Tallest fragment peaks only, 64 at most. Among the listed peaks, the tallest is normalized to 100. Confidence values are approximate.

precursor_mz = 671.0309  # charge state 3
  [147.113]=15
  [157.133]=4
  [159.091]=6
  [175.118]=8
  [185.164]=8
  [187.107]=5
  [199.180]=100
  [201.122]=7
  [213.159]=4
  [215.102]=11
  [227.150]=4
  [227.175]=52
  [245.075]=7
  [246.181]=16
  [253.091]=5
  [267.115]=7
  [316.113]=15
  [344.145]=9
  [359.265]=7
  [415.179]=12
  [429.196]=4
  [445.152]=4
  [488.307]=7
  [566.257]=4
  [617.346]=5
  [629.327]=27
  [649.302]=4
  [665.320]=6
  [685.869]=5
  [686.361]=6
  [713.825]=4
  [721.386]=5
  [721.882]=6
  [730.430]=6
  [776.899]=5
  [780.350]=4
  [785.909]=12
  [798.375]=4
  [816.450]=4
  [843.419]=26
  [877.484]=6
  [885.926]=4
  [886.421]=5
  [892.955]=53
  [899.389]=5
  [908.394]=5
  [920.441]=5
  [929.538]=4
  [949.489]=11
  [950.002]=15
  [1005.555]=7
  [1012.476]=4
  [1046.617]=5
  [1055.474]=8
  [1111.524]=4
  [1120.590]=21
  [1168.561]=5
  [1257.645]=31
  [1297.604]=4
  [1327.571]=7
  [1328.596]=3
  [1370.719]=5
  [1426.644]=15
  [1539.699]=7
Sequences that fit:
1) LLVDEAIHDQFLEEIVK | 99%
Monoisotopic mass: 2010.0674 Da | Precursor error: +1.7 ppm | Share of listed intensity explained: 73% | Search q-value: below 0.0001 | Observed mass: 2010.071 Da | Order not fixed by the main ion series: Q10-F11
Identified fragments: y1+ at 147.113; LV-CO internal at 185.164; VD-CO internal at 187.107; a2+ at 199.180; LV internal at 213.159; VD internal at 215.102; b2+ at 227.175; DE internal at 245.075; y2+ at 246.181; HD internal at 253.091; DEA internal at 316.113; VDE internal at 344.145; y3+ at 359.265; VDEA internal at 415.179; DEAI internal at 429.196; y4+ at 488.307; y5+ at 617.346; y10++ at 629.327; y11++ at 685.869; y12++ at 721.386; y12++ 13C at 721.882; y6+ at 730.430; y13-H2O++ at 776.899; y13++ at 785.909; y14++ at 843.419; y15++ at 892.955; y16++ at 949.489; y8+ at 1005.555; y9+ at 1120.590; y10+ at 1257.645; y11+ at 1370.719

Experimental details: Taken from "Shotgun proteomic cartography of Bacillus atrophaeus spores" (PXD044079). This one is from Bacillus atrophaeus ATCC 9372. Recorded for this sample: strain: ATCC 9372; material: spores; extract: SDS-PAGE single band, trypsin digest. Protease: trypsin. The instrument used was Q Exactive HF.